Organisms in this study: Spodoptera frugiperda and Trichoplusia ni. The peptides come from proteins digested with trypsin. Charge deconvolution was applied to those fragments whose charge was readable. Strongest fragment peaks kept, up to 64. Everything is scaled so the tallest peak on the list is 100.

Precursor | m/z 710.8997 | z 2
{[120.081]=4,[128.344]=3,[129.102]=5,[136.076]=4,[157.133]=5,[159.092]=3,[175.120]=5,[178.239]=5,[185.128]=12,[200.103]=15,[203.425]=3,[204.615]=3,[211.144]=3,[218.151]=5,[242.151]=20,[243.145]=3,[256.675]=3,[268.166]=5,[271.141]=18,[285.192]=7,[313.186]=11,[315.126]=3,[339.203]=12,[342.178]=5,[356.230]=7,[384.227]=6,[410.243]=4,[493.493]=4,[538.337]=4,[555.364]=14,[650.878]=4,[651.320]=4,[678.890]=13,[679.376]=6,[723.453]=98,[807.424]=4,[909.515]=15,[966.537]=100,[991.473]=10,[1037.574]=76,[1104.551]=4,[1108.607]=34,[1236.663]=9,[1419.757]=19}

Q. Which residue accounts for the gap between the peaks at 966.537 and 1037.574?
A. For a gap of 71.037, the match is alanine (A), with residue mass 71.037.

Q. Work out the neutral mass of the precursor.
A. It comes to 1419.785 Da, via (m/z − 1.00728) × 2.

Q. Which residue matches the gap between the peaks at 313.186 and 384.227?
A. For a gap of 71.041, the match is alanine (A), with residue mass 71.037.

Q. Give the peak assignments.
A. a2 (157.133) | y1 (175.120) | b2 (185.128) | int AGA (200.103) | b3 (242.151) | int PGL (268.166) | int AGAA (271.141) | a4 (285.192) | b4 (313.186) | int APGL (339.203) | a5 (356.230) | b5 (384.227) | y5-NH3 (538.337) | y5 (555.364) | y7 (723.453) | y9 (909.515) | y10 (966.537) | y11 (1037.574) | y12 (1108.607) | y14 (1236.663)

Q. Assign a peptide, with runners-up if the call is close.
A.
1. LAGAAAGGEPAPGLLR 0.99

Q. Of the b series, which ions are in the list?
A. b2, b3, b4 and b5.

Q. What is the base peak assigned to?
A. m/z 966.537 = y10; the last 10 residues (GGEPAPGLLR), charge 1+.

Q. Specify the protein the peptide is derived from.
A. Focal adhesion kinase 1 isoform X1 (LOC113494203, A0A7E5VIU2, Trichoplusia ni), residues 1053 to 1068.